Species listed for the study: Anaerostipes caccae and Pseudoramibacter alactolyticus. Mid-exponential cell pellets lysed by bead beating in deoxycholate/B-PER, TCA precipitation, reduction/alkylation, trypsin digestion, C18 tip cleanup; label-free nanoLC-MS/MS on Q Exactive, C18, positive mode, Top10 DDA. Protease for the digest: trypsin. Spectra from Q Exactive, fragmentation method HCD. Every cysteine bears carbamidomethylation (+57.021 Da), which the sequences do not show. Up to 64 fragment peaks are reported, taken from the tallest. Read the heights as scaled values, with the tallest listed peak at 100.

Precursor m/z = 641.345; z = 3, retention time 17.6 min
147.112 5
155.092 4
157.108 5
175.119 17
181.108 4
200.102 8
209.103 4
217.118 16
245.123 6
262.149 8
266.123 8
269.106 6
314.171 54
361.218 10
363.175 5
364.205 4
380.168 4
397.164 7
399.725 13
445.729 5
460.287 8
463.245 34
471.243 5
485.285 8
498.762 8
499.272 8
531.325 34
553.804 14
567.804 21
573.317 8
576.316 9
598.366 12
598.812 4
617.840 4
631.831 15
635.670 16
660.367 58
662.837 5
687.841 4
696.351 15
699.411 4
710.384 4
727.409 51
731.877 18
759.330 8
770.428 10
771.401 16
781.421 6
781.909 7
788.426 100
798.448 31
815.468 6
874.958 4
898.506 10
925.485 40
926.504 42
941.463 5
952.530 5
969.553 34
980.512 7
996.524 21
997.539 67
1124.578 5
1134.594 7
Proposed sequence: RQTVLEAQAHQEAVVSR, high
Matched intensity: 82%
Protein match: SPFH/Band 7/PHB domain protein (HMP0721_1472, E6MHI7)
Residues: 181-197
Taxon: Pseudoramibacter alactolyticus
Neutral mass: 1921.013 Da
Stretches of unproven order: R1-V4
Ions assigned: 157.108: y1-H2O | 175.119: y1 | 181.108: internal AH-CO | 200.102: internal AQ | 209.103: internal AH | 245.123: y2-NH3 | 262.149: y2 | 266.123: internal HQ | 314.171: internal LEA | 361.218: y3 | 364.205: b6^2+ | 399.725: b7^2+ | 460.287: y4 | 463.245: y8^2+ | 485.285: b4 | 498.762: y9^2+ | 499.272: b9^2+ | 531.325: y5 | 567.804: b10^2+ | 598.366: b5 | 631.831: b11^2+ | 635.670: prec-NH3^3+ | 660.367: y6 | 662.837: y12^2+ | 687.841: b12-NH3^2+ | 696.351: b12^2+ | 699.411: a6 | 710.384: b6-NH3 | 727.409: b6 | 731.877: b13^2+ | 771.401: y7-NH3 | 788.426: y7 | 798.448: b7 | 874.958: y16-NH3^2+ | 898.506: a8 | 925.485: y8 | 926.504: b8 | 980.512: b9-NH3 | 996.524: y9 | 997.539: b9 | 1124.578: y10 | 1134.594: b10